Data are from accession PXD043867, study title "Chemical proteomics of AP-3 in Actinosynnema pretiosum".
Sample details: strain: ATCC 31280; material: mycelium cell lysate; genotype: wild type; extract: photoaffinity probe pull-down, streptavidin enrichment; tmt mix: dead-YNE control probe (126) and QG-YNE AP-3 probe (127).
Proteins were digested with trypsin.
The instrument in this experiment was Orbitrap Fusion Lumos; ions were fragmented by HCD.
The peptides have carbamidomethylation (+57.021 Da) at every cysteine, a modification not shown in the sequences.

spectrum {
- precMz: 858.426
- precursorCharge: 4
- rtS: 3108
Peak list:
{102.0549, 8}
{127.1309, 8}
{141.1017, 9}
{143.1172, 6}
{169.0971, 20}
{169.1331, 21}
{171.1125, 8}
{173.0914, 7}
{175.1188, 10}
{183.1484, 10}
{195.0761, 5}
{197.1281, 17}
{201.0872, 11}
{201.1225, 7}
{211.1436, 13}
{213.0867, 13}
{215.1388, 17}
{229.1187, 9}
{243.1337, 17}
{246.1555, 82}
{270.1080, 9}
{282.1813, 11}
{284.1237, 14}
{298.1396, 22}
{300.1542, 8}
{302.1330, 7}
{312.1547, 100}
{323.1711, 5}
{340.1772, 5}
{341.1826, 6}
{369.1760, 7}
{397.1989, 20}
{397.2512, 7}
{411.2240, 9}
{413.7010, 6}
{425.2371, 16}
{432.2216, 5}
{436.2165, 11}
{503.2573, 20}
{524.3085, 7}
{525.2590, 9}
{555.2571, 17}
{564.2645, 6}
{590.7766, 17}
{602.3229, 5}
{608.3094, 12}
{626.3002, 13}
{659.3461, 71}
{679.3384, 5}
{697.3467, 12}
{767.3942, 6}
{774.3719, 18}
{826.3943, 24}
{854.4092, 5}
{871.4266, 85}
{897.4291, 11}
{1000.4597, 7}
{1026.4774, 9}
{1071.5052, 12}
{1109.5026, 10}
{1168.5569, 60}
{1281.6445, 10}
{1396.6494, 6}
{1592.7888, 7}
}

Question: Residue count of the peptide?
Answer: 35 amino acid residues.

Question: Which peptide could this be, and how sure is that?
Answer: LEPLADGATAEAETAAVEVPVDLPAEPDGVAADAR [almost certain]

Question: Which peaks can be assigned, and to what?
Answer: 102.05 -> E immonium, 141.10 -> int(PA-CO), 143.12 -> int(AV-CO), 169.10 -> int(PA), 169.13 -> int(VP-CO), 171.11 -> int(AV), 173.09 -> int(AT), 175.12 -> y1, 183.15 -> int(PL-CO), 197.13 -> int(VP), 201.09 -> int(AE), 201.12 -> int(VE-CO), 211.14 -> int(PL), 213.09 -> int(PD), 215.14 -> a2, 229.12 -> int(VE), 243.13 -> b2, 246.16 -> y2, 270.11 -> int(PDG), 282.18 -> int(PLA), 284.12 -> int(TAE-H2O), 298.14 -> int(PAE), 300.15 -> int(LAD), 302.13 -> int(TAE), 312.15 -> int(PVD), 369.18 -> int(PDGV), 411.22 -> int(EPLA), 425.24 -> int(VEVP), 432.22 -> y4, 436.22 -> y9++, 503.26 -> y5, 524.31 -> b5, 602.32 -> y6, 659.35 -> y7, 767.39 -> b8, 774.37 -> y8, 871.43 -> y9, 1000.46 -> y10, 1071.51 -> y11, 1168.56 -> y12, 1281.64 -> y13, 1592.79 -> y16

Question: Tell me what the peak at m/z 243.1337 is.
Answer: m/z 243.1337 is labelled b2, which refers to the first 2 residues (LE), charge 1+.

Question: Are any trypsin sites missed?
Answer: None.

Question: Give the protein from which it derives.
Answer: biotin carboxylase (KCV87_34620, A0AA45R489), residues 654 to 688.